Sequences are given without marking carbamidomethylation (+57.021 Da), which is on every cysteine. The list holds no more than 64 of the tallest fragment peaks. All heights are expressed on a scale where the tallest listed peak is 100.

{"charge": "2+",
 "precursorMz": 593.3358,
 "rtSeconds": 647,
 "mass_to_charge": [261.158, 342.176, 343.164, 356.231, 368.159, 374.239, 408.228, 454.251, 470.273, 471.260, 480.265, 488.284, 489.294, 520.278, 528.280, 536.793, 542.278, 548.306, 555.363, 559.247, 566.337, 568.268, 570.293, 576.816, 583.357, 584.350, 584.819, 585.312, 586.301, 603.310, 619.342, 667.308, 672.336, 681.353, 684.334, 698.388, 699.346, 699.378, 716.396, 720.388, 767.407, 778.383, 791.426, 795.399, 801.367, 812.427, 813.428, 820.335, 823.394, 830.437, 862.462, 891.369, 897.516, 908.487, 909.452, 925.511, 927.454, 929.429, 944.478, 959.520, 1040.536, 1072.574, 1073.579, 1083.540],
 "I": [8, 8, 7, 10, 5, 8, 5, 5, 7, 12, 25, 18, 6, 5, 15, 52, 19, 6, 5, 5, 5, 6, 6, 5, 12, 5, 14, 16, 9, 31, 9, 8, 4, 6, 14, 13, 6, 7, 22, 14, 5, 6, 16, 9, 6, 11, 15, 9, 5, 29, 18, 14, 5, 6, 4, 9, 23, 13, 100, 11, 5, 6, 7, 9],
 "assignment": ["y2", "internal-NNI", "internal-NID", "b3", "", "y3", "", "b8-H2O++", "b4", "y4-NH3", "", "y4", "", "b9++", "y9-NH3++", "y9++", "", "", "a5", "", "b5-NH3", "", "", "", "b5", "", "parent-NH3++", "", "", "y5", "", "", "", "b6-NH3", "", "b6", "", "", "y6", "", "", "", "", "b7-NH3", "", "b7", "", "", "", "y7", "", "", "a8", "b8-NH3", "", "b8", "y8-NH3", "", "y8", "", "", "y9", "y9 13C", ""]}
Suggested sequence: IKNNIDNLNK
Posterior probability: 99%
Other possibilities: none
PTMs: none
Elemental formula: C50H88N16O17
Share of listed intensity explained: 60%
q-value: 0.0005

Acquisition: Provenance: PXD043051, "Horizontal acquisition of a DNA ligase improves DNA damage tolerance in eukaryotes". The biological material was derived from Adineta vaga. Experimental condition: material: whole animal soluble protein extract. Protease used: trypsin. The experiment used timsTOF Pro as its mass spectrometer.